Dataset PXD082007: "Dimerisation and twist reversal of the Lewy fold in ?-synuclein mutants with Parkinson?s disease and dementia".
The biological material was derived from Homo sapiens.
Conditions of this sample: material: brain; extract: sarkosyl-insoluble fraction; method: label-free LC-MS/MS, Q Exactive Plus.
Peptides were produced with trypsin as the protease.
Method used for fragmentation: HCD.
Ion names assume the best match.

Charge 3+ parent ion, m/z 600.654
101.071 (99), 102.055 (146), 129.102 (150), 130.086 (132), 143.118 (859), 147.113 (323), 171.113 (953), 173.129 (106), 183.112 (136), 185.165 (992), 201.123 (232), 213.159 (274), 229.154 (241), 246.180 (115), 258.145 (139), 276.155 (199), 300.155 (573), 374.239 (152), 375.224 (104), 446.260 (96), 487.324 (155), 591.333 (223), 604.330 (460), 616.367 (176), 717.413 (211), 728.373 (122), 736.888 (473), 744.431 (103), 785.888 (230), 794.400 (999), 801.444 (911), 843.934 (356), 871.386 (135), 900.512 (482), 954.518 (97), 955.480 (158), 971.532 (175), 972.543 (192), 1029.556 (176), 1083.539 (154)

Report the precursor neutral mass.
1798.940 Da, obtained as 3 × (m/z − 1.00728).

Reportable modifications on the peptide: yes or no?
No, nothing to report.

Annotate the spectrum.
y1 = 147.113, y2 = 276.155, y3 = 375.224, y4 = 446.260, y6 = 604.330, y7 = 717.413, y13++ = 736.888, y14++ = 794.400, y15++ = 843.934, b2 = 213.159, b8 = 955.480, b9 = 1083.539, y1-H2O = 129.102, y1-NH3 = 130.086, y2-H2O = 258.145, y13-NH3++ = 728.373, y14-NH3++ = 785.888, a2 = 185.165, internal AV-CO = 143.118, internal AV = 171.113, internal IS-CO = 173.129, internal IS-H2O = 183.112, internal IS = 201.123, internal AVE = 300.155, Q immonium = 101.071, E immonium = 102.055

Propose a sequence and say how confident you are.
IVDVRDEQQISAAVEK (secure)